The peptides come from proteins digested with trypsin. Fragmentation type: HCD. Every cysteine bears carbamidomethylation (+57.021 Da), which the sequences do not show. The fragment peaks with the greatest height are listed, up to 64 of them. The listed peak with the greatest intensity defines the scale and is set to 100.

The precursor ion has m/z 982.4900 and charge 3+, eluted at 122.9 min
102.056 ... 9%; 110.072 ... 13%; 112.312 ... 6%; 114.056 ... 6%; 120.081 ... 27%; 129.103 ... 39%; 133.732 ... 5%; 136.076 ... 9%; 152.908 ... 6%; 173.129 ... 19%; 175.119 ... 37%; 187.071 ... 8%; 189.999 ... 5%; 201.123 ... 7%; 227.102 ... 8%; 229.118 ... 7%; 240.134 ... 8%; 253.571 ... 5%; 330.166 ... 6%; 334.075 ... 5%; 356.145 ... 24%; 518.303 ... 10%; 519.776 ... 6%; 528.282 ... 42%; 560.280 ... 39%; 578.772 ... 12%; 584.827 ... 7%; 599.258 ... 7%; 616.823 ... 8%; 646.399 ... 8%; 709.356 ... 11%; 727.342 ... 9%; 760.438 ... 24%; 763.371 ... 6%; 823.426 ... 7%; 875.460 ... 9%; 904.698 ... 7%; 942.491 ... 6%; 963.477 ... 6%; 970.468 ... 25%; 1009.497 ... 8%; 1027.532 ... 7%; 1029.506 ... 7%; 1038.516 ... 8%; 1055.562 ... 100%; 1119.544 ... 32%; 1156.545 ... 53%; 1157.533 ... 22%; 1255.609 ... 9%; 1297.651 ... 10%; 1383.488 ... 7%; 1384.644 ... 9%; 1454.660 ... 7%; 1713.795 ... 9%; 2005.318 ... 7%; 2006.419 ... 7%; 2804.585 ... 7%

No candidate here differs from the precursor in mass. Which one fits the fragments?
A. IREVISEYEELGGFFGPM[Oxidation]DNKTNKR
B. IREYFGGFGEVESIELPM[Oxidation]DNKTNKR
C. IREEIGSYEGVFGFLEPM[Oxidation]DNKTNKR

Option B. Count of matched b and y ions: 7 for A, 15 for B and 8 for C.

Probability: 0.99
Annotated peaks:
175.119,y1
518.303,y4
646.399,y5
760.438,y6
875.460,y7
1119.544,y9
560.280,y9 2+
616.823,y10 2+
709.356,b5
970.468,b8
1156.545,b10
578.772,b10 2+
1255.609,b11
1384.644,b12
1713.795,b15
528.282,y9-CH4SO 2+
1009.497,b9-H2O
1454.660,b13-NH3
727.342,b13-H2O 2+
173.129,SI-CO internal
187.071,GE internal
201.123,SI internal
229.118,EV internal
330.166,ESI internal
102.056,imm(E)
120.081,imm(F)
136.076,imm(Y)